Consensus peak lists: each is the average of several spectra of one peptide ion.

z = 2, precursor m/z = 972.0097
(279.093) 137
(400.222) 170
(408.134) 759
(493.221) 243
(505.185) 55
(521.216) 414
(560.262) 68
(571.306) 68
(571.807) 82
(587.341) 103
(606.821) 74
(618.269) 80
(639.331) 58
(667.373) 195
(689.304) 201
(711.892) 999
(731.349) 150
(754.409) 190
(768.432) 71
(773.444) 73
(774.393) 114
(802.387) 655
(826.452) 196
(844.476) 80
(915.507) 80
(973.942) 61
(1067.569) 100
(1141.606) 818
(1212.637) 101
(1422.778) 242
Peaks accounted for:
mz,ion
587.34,y5
773.44,y7
844.48,y8
915.51,y9
1141.61,y11
571.31,y11^2
1212.64,y12
606.82,y12^2
1422.78,y14
711.89,y14^2
768.43,y15^2
279.09,b2
408.13,b3
521.22,b4
618.27,b5
731.35,b6
802.39,b7
493.22,a4
774.39,a7
571.81,y11^2 isotope
Candidate sequences:
1. YDEIPLAPEAASVGLEIR	0.99
Modifications: none | Calculated monoisotopic mass: 1942.0048 Da | Share of listed intensity explained: 80%

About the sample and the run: The sample analysed here came from Zea mays. MS/MS fragmentation: CID.